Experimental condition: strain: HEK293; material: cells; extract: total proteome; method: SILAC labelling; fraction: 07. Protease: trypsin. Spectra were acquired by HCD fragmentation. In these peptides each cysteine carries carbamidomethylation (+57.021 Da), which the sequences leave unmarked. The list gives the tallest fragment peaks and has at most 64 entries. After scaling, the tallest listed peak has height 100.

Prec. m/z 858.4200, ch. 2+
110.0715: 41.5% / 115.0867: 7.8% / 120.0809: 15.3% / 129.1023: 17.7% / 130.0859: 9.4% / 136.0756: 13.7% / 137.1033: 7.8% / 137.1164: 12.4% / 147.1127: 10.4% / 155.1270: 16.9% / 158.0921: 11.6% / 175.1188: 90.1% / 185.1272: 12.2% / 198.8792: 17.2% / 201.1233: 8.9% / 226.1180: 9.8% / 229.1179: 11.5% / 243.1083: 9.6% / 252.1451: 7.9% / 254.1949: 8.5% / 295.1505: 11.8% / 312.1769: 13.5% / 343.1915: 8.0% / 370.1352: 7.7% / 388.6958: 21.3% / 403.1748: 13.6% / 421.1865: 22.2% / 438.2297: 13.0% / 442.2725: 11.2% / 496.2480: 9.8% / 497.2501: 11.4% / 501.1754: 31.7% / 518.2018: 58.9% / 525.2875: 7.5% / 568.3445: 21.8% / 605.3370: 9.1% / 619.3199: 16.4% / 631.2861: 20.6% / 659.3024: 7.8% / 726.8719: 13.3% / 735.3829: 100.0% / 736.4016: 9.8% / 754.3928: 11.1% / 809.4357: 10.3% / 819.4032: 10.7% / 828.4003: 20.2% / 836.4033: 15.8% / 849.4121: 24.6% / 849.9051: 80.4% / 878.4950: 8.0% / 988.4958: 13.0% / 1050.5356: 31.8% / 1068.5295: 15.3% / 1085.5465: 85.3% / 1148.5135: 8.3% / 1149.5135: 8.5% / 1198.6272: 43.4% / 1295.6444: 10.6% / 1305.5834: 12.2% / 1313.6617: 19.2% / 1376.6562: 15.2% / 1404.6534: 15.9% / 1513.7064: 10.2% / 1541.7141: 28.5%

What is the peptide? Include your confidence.
- MDRDLPSFTQNVHR (confidence 99%)

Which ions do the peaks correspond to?
175.1188 [y1] | 312.1769 [y2] | 525.2875 [y4] | 754.3928 [y6] | 988.4958 [y8] | 1085.5465 [y9] | 1198.6272 [y10] | 1313.6617 [y11] | 735.3829 [y12^2+] | 403.1748 [b3] | 518.2018 [b4] | 631.2861 [b5] | 1305.5834 [b11] | 1404.6534 [b12] | 1541.7141 [b13] | 158.0921 [y1-17] | 295.1505 [y2-17] | 1068.5295 [y9-17] | 1295.6444 [y11-18] | 726.8719 [y12-17^2+] | 501.1754 [b4-17] | 1376.6562 [a12] | 849.4121 [prec-18^2+] | 849.9051 [prec-17^2+] | 201.1233 [int. DL-28] | 229.1179 [int. DL] | 243.1083 [int. QN] | 110.0715 [imm. H] | 120.0809 [imm. F]

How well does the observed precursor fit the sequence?
Error +2.6 ppm vs. calculated m/z 858.4177.

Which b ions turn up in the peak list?
b3, b4, b5, b11, b12 and b13.